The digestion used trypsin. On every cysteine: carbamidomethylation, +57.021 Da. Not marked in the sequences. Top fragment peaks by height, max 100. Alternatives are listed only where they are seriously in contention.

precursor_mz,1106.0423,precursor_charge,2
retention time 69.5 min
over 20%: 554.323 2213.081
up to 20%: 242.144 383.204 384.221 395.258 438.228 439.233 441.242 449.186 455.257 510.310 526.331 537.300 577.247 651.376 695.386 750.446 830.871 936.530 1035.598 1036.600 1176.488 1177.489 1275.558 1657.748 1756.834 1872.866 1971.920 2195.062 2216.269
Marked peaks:
449.186: y3
577.247: y4
1176.488: y9
1275.558: y10
1657.748: y13
1756.834: y14
242.144: b3
455.257: b5
554.323: b6
651.376: b7
750.446: b8
936.530: b9
1035.598: b10
438.228: b5-NH3
537.300: b6-NH3
526.331: a6
383.204: internal-PVW
384.221: internal-AVNV
Proposed sequence: GIAVNVPVWVPDNCIQCNR
Estimated probability: 90%
Elemental formula: C95H151N29O28S2
Theoretical neutral mass: 2210.0725 Da
Precursor mass error: -1.1 ppm
Bond coverage: 9 of 18
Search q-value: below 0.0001
Order not fixed by the main ion series: G1-A3, V4-N5, P11-I15, C17-R19